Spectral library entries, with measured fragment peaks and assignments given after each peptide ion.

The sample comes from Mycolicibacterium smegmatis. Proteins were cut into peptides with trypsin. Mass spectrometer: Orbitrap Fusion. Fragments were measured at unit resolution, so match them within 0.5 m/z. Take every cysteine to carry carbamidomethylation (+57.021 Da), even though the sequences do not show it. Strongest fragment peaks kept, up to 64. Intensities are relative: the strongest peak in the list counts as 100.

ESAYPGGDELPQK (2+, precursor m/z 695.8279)
- 129.13   18 (y1-H2O)
- 136.04   92 (Y immonium)
- 147.17   11 (y1)
- 155.15   6
- 159.09   8
- 170.09   8
- 171.06   10
- 175.20   19
- 197.17   9
- 199.12   30 (b2-H2O)
- 200.14   16
- 207.10   10
- 211.26   13
- 217.10   9 (b2)
- 218.11   8
- 221.02   10
- 224.05   19
- 226.16   27
- 227.16   6
- 228.11   11
- 234.32   7
- 249.15   6
- 270.09   50 (b3-H2O)
- 271.19   11
- 286.16   8
- 288.17   47 (b3)
- 310.19   8
- 327.21   13
- 337.18   7
- 343.13   10
- 354.33   9 (y3-H2O)
- 372.23   81 (y3)
- 373.21   9 (y3+i)
- 405.18   9
- 410.26   12
- 422.12   10
- 437.98   16
- 456.16   17
- 460.34   8
- 468.36   6 (y4-NH3)
- 470.84   83 (y9^2)
- 471.76   11
- 485.46   32 (y4)
- 523.53   8
- 541.29   12
- 552.77   6
- 555.19   11
- 569.22   24
- 580.26   10
- 611.62   10
- 623.18   7
- 638.52   7
- 663.68   8
- 677.89   11
- 686.83   10 (p-H2O^2)
- 732.39   6
- 775.75   6
- 794.53   8
- 810.53   18
- 811.26   6
- 843.44   23 (y8)
- 940.48   100 (y9)
- 941.49   23 (y9+i)
- 1120.82   7
ID confidence: confident